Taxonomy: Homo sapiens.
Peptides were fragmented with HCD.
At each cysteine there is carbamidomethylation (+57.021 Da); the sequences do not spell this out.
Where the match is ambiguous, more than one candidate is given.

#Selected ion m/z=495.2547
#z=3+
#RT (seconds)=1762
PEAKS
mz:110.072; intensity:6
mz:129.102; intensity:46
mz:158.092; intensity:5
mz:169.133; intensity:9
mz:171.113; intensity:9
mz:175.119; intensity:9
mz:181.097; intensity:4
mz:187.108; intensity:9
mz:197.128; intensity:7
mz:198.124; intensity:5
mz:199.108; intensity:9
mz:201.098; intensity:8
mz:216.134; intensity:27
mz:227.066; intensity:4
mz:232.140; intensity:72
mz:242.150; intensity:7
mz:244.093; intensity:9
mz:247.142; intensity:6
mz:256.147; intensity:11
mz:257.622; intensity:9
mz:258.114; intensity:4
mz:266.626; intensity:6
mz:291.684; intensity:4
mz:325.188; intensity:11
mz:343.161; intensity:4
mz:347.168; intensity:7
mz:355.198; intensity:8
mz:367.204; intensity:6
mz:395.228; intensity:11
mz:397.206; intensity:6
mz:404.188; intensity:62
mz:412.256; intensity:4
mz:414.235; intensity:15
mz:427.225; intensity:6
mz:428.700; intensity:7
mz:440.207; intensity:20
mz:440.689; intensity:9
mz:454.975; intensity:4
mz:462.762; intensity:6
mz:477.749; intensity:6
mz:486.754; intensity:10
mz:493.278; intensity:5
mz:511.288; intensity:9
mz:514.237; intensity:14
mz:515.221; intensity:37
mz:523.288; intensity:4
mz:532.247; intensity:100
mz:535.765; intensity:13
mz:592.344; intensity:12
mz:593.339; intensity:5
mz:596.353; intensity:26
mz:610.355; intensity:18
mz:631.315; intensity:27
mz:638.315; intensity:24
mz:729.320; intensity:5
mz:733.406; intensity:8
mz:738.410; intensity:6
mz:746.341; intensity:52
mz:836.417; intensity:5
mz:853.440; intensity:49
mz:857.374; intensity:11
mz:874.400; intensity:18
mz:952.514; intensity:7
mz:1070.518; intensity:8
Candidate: SKPTPVQDVQGDGR (probable)
Mods: none; Molecular formula: C61H102N20O23
Marked peaks: 158.092: y1-NH3 | 169.133: int(PV-CO) | 175.119: y1 | 197.128: int(PV) | 198.124: b2-H2O | 199.108: b2-NH3 | 216.134: b2 | 232.140: y2 | 244.093: int(QD) | 247.142: b5-H2O²⁺ | 256.147: b5²⁺ | 257.622: y5-H2O²⁺ | 258.114: y5-NH3²⁺ | 266.626: y5²⁺ | 325.188: int(PVQ) | 343.161: int(VQD) | 347.168: y3 | 395.228: int(PTPV) | 397.206: b4-NH3 | 404.188: y4 | 414.235: b4 | 427.225: b8²⁺ | 428.700: y8-H2O²⁺ | 493.278: b5-H2O | 511.288: b5 | 514.237: y5-H2O | 515.221: y5-NH3 | 523.288: int(PTPVQ) | 532.247: y5 | 535.765: y10²⁺ | 592.344: b6-H2O | 610.355: b6 | 631.315: y6 | 638.315: int(PTPVQD) | 729.320: y7-NH3 | 738.410: b7 | 746.341: y7 | 836.417: b8-NH3 | 853.440: b8 | 857.374: y8-NH3 | 874.400: y8 | 952.514: b9 | 1070.518: y10